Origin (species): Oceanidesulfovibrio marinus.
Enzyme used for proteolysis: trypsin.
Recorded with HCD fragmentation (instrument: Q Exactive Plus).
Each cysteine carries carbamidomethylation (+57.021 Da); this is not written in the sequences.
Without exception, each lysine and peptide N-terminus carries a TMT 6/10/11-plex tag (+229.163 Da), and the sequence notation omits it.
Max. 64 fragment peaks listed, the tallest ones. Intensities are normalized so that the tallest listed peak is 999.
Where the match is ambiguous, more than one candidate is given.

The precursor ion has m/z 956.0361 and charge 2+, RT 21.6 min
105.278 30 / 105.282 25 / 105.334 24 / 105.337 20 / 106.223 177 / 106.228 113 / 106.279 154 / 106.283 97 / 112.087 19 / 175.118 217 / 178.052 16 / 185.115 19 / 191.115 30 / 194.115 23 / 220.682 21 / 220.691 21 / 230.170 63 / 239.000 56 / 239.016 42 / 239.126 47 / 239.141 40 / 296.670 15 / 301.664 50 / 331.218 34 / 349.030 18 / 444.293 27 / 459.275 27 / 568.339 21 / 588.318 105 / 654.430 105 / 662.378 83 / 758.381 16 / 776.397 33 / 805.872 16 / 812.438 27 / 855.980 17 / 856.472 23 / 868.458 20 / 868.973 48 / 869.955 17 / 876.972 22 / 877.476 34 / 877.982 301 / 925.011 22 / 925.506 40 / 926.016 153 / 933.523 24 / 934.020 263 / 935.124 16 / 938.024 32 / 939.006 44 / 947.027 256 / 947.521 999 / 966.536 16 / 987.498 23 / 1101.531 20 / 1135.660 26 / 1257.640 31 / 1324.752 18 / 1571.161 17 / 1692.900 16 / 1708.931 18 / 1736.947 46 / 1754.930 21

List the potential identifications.
TQESTPNNRPLGVLR
Match confidence: 99%

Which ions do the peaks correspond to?
112.087 = imm(R-NH3); 175.118 = y1; 230.170 = cleaved tag; 331.218 = b1; 444.293 = y4; 459.275 = b2; 568.339 = y10++; 588.318 = b3; 654.430 = y6; 662.378 = y12++; 758.381 = b5-H2O; 776.397 = b5; 812.438 = b13++; 868.973 = b14++; 947.027 = prec-H2O++; 947.521 = prec-NH3++; 987.498 = b7; 1101.531 = b8; 1135.660 = y10; 1257.640 = b9; 1736.947 = b14

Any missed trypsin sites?
None were missed.